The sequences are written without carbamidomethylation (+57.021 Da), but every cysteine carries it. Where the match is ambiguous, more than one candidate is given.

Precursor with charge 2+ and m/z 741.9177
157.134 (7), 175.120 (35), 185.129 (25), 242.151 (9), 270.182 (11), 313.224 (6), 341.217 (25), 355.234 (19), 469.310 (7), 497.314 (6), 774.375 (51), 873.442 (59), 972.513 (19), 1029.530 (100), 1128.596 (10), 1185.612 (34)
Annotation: 1029.530 [y10] | 873.442 [y8] | 774.375 [y7] | 175.120 [y1] | 1185.612 [y12] | 341.217 [int. AIGV] | 185.129 [b2] | 355.234 [b4] | 972.513 [y9] | 270.182 [int. IGV] | 1128.596 [y11] | 242.151 [int. AIG] | 157.134 [a2]
Possible identities:
1) LAIGVGVVGANIEDR - firm
Formula: C64H111N19O21; Calculated mass: 1481.8202 Da; Error: +0.4 ppm; Bonds covered: 8 of 14; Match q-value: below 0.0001; Observed mass: 1481.821 Da; Order not shown by the fragments: L1-A2, G9-D14

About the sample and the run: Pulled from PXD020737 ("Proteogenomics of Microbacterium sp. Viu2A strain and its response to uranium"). Species sampled: Microbacterium sp. Conditions of this sample: strain: Viu2A. Enzyme used for proteolysis: trypsin. Measurements were performed with Q Exactive HF as the instrument.